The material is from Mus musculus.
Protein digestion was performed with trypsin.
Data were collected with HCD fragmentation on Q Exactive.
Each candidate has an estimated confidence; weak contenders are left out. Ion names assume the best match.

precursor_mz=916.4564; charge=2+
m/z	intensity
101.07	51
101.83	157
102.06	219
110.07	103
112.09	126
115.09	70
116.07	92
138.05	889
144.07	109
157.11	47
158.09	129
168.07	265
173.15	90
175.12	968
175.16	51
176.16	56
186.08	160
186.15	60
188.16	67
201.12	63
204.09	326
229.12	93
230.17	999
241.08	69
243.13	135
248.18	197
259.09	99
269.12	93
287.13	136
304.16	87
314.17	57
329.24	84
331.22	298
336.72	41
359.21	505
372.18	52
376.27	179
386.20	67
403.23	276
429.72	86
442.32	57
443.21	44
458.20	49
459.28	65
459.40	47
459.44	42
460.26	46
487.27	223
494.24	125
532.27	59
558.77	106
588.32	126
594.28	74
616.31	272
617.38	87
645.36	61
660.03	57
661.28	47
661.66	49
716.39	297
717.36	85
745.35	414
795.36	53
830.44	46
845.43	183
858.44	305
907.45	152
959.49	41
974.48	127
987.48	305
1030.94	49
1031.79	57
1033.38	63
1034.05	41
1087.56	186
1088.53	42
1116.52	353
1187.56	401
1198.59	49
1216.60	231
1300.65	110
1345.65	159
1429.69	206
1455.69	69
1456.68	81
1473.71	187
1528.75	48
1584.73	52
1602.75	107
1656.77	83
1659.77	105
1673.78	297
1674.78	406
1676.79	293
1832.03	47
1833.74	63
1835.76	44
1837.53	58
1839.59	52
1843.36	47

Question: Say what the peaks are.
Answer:
230.17 → tag ion
175.12 → y1
359.21 → b1
745.35 → b4
1187.56 → b8
1116.52 → b7
858.44 → b5
987.48 → b6
331.22 → a1
716.39 → y6
403.23 → y3
616.31 → b3
1216.60 → y10
487.27 → b2
102.06 → imm. E
1429.69 → b10
1473.71 → y12
1087.56 → y9
845.43 → y7
1345.65 → y11
907.45 → p-H2O++
287.13 → y2-NH3
243.13 → EL internal
158.09 → y1-NH3
974.48 → y8
112.09 → imm. R-NH3
588.32 → a3
1300.65 → b9
259.09 → EE internal
229.12 → EV internal
304.16 → y2
717.36 → a4
1456.68 → y12-NH3
1455.69 → y12-H2O
241.08 → EE-H2O internal
386.20 → y3-NH3
459.28 → a2
201.12 → EV-CO internal
645.36 → y5
532.27 → y4
314.17 → EAL internal
372.18 → EEL internal
101.07 → imm. Q
1198.59 → y10-H2O
1528.75 → b11
157.11 → y1-H2O
830.44 → a5
443.21 → LEEA internal
1088.53 → a7
959.49 → a6

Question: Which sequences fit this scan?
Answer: (+229.16)-EQEELEEALEVER (0.99)

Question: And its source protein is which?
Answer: CDK-activating kinase assembly factor MAT1 (Mnat1, P51949), residues 143 to 155.

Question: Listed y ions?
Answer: y1, y2, y3, y4, y5, y6, y7, y8, y9, y10, y11 and y12.

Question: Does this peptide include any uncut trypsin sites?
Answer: Zero.

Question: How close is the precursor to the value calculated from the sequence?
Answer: The theoretical value, m/z 916.4598, yields a relative error of -3.7 ppm.